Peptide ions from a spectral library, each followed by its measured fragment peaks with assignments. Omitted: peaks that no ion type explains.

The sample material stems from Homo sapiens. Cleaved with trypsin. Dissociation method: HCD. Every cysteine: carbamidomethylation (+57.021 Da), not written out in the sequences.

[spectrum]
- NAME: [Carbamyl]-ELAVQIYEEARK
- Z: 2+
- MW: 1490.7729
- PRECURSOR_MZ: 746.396
ProductMz	abundance	Annotation
129.103	19	y1-H2O
130.087	9	y1-NH3
136.076	8	imm. Y
145.061	3	a1
147.113	14	y1
173.056	17	b1
228.135	5	internal-VQ
249.161	3	internal-IY-CO
258.145	31	a2
277.155	3	internal-IY
286.140	100	b2
293.114	3	internal-YE
299.171	3	internal-AVQ
357.178	31	b3
374.251	4	y3
456.247	5	b4
503.295	4	y4
510.266	3	y8-NH3++
632.339	4	y5
795.402	19	y6
908.489	14	y7
1019.520	6	y8-NH3
1036.545	22	y8
1135.620	9	y9
1206.641	8	y10
Probability correct: 0.99